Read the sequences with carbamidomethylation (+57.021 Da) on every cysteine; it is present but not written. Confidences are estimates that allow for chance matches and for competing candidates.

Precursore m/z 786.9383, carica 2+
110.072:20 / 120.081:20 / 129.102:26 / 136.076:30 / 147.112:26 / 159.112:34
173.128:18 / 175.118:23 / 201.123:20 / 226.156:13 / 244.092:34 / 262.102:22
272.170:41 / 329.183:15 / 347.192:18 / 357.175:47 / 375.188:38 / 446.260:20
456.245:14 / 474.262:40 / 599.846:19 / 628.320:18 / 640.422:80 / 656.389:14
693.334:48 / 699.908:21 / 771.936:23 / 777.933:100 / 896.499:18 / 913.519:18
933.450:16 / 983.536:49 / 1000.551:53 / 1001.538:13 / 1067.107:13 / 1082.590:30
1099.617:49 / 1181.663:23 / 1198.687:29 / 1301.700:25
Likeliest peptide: SSSIVVSGTDLVRPR
Estimated confidence: 99%
Modifications: none; Precursor error: -0.7 ppm; Explained intensity: 65%; Bond coverage: 9 of 14; Source protein: Fumarylacetoacetase (Mp_3g04940, A0AAF6AXJ0); Species: Marchantia polymorpha; Observed mass: 1571.862 Da
Assignments:
110.072:20 unknown / 120.081:20 unknown / 129.102:26 unknown / 136.076:30 unknown / 147.112:26 unknown / 159.112:34 unknown
173.128:18 int SI-CO / 175.118:23 y1 / 201.123:20 int SI / 226.156:13 unknown / 244.092:34 b3-H2O / 262.102:22 b3
272.170:41 y2 / 329.183:15 unknown / 347.192:18 a4 / 357.175:47 b4-H2O / 375.188:38 b4 / 446.260:20 unknown
456.245:14 b5-H2O / 474.262:40 unknown / 599.846:19 y11^2 / 628.320:18 unknown / 640.422:80 y5 / 656.389:14 y12^2
693.334:48 unknown / 699.908:21 y13^2 / 771.936:23 unknown / 777.933:100 prec-H2O^2 / 896.499:18 y8-NH3 / 913.519:18 y8
933.450:16 b10 / 983.536:49 unknown / 1000.551:53 y9 / 1001.538:13 unknown / 1067.107:13 unknown / 1082.590:30 y10-NH3
1099.617:49 y10 / 1181.663:23 y11-NH3 / 1198.687:29 y11 / 1301.700:25 b13

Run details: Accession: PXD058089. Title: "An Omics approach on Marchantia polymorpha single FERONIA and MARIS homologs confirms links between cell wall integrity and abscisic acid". The sample was taken from Marchantia polymorpha. Experimental condition: run type: fraction series; material: thallus with rhizoids; pooled conditions: Tak-1, Tak-2, Mpfer-1, Mpmri-1; extract: strong cation exchange fractionation; fraction: SCX fraction 8. The peptides come from proteins digested with trypsin. These are HCD spectra acquired on Q Exactive Plus.